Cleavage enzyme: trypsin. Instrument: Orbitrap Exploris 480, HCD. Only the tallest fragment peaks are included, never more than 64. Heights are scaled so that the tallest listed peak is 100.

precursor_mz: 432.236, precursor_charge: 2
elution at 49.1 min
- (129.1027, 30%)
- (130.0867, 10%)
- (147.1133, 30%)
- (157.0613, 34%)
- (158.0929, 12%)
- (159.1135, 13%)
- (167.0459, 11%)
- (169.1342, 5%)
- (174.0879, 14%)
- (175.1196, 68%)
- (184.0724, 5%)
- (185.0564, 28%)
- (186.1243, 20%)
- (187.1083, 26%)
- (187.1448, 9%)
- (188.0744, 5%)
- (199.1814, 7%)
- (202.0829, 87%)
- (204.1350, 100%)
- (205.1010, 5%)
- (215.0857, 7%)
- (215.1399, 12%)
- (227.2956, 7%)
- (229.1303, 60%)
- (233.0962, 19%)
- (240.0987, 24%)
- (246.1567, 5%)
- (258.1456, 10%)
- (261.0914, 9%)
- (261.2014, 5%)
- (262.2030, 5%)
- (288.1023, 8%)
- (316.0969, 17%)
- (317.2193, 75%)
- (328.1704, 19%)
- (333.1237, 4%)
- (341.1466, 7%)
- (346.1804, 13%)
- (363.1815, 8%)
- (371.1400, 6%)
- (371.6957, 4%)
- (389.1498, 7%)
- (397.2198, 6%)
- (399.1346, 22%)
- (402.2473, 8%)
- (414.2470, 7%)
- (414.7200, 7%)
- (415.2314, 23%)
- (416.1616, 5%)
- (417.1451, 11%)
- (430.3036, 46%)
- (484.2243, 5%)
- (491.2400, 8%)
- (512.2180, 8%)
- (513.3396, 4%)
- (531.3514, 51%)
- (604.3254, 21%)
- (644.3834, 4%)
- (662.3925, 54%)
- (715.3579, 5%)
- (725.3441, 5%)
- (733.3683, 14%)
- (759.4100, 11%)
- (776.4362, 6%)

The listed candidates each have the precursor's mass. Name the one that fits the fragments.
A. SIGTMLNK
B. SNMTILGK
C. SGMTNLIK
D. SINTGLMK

The answer is B. Matching b and y ions: 3 for A, 9 for B, 2 for C and 2 for D.

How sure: high
Identified fragments: y1 147.1133; y2 204.1350; y3 317.2193; y4 430.3036; y5 531.3514; y6 662.3925; y7 776.4362; b2 202.0829; b3 333.1237; y1-H2O 129.1027; y1-NH3 130.0867; y2-H2O 186.1243; y2-NH3 187.1083; y5-H2O 513.3396; y6-H2O 644.3834; y7-NH3 759.4100; b2-H2O 184.0724; b2-NH3 185.0564; b3-NH3 316.0969; b4-H2O 416.1616; b4-NH3 417.1451; a2 174.0879; int TI-CO 187.1448; int MT-CO 205.1010; int MT-H2O 215.0857; int TI 215.1399; int MT 233.0962; int MTI-H2O 328.1704; int MTI 346.1804